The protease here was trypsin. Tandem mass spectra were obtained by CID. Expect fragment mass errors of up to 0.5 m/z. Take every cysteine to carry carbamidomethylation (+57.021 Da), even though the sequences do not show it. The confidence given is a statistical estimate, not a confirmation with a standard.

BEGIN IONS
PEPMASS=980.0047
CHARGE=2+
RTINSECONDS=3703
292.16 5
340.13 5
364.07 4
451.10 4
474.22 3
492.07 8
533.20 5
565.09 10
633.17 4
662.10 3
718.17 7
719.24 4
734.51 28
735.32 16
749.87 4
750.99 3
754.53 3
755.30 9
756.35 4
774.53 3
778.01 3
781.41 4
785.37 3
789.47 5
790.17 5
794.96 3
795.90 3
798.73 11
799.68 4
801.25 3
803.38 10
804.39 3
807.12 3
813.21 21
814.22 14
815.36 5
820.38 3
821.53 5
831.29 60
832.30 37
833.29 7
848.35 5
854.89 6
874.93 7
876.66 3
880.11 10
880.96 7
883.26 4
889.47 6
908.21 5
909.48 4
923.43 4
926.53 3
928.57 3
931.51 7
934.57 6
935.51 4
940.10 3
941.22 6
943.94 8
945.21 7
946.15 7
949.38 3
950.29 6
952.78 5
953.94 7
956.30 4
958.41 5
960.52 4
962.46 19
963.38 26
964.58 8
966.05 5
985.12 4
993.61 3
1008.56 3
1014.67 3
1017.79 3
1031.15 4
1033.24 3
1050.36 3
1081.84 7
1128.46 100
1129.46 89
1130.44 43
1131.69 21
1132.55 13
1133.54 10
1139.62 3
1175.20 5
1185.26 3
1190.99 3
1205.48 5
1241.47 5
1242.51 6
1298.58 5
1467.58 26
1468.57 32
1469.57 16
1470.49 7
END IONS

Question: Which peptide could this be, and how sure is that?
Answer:
1) SLYQPELPPCLQGTTVR: almost certain

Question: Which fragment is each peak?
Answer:
  533.20 y5
  1128.46 y10
  565.09 y10^2
  1241.47 y11
  1467.58 y13
  734.51 y13^2
  798.73 y14^2
  880.11 y15^2
  364.07 b3
  492.07 b4
  718.17 b6
  831.29 b7
  1298.58 b11
  474.22 b4-H2O
  813.21 b7-H2O
  803.38 a7
  719.24 b6 13C
  832.30 b7 13C
  1129.46 y10 13C

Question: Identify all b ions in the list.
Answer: b3, b4, b6, b7 and b11.

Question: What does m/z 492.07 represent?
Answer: That peak, m/z 492.07, is b4: the first 4 residues (SLYQ), charge 1+.

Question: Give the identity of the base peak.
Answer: m/z 1128.46 corresponds to y10, i.e. the last 10 residues (PPCLQGTTVR), charge 1+.

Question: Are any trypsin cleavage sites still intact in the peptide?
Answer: Zero.